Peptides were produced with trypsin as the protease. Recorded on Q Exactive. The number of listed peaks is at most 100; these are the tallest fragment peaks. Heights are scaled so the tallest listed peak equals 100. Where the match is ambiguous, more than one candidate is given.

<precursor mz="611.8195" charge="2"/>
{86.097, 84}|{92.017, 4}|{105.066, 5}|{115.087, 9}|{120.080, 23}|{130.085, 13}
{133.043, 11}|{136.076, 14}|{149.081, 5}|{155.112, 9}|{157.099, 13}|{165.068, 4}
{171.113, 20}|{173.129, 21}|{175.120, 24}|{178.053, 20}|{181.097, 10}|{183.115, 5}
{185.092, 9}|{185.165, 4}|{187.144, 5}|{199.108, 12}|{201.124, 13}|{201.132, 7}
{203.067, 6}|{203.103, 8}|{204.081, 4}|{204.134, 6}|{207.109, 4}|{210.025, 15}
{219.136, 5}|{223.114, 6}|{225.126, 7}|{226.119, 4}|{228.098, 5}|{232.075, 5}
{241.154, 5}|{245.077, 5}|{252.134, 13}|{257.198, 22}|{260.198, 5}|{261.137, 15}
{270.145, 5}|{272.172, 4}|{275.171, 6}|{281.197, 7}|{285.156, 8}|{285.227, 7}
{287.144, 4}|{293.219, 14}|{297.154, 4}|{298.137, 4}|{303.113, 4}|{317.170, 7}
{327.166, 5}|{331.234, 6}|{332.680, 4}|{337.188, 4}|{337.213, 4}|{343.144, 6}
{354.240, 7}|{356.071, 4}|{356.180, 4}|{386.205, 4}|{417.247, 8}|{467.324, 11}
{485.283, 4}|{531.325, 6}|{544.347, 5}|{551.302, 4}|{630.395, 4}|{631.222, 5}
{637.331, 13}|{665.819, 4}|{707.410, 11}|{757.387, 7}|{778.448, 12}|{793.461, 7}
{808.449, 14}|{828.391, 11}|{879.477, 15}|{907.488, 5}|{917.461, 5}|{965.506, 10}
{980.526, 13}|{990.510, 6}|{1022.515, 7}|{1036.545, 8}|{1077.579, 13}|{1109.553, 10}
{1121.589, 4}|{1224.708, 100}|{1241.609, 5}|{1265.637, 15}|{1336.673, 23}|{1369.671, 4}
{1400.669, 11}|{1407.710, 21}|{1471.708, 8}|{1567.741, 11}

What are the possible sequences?
ISDEAYNVALK 0.99

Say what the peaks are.
86.097: immonium L/I; 130.085: y1-NH3; 136.076: immonium Y; 173.129: a2; 183.115: b2-H2O; 201.124: b2; 260.198: y2; 285.156: internal-NVA; 298.137: b3-H2O; 331.234: y3; 544.347: y5; 707.410: y6; 778.448: y7; 907.488: y8; 1022.515: y9; 1109.553: y10

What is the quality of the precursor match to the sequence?
Since the calculated m/z is 611.8193, the error works out to +0.3 ppm.

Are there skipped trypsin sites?
No missed sites.

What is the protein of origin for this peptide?
AAA+ ATPase domain-containing protein (LOC112275748, A0A2K1IJD0, Physcomitrium patens), residues 633 to 643.

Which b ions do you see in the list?
b2.